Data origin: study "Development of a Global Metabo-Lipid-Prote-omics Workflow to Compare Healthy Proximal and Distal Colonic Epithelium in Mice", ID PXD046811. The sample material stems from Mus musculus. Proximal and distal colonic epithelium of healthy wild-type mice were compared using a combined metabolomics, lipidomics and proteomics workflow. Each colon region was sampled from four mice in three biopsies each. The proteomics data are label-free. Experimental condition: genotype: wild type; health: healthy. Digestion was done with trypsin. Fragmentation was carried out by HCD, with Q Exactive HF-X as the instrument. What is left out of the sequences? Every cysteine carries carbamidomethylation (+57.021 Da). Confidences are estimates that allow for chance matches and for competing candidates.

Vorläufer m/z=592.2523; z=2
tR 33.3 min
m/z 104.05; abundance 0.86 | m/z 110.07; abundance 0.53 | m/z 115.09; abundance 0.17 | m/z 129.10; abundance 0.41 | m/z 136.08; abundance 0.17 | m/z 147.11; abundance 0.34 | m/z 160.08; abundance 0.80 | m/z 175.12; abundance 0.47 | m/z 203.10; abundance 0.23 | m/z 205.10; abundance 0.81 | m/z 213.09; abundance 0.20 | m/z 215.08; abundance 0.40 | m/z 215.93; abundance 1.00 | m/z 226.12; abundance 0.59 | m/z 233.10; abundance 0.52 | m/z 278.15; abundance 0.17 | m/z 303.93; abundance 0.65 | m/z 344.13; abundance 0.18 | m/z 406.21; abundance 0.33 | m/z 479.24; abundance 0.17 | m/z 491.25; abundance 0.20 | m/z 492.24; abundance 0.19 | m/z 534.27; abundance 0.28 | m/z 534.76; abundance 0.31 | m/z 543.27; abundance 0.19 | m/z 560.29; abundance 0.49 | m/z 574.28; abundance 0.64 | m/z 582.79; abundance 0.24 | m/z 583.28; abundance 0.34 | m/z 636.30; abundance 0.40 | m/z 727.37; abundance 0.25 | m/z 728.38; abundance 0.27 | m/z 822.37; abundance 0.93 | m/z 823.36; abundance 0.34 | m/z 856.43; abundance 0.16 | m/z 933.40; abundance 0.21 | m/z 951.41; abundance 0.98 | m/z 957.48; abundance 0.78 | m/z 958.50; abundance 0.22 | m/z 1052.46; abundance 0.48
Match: MTEGETEGAMK
Reliability: 99%
Chemical formula: C46H78N12O20S2; Monoisotopic mass: 1182.4897 Da; Protein's organism: Mus musculus; Measured neutral mass: 1182.490 Da; Order not fixed by the main ion series: G4-E5, T6-E7, G8-A9
Peaks accounted for:
Imm-M	104.05
y1-H2O	129.10
y1	147.11
a2	205.10
b2-H2O	215.08
b2	233.10
y2	278.15
b3-H2O	344.13
y4	406.21
y6	636.30
y8	822.37
y9-H2O	933.40
y9	951.41
y10	1052.46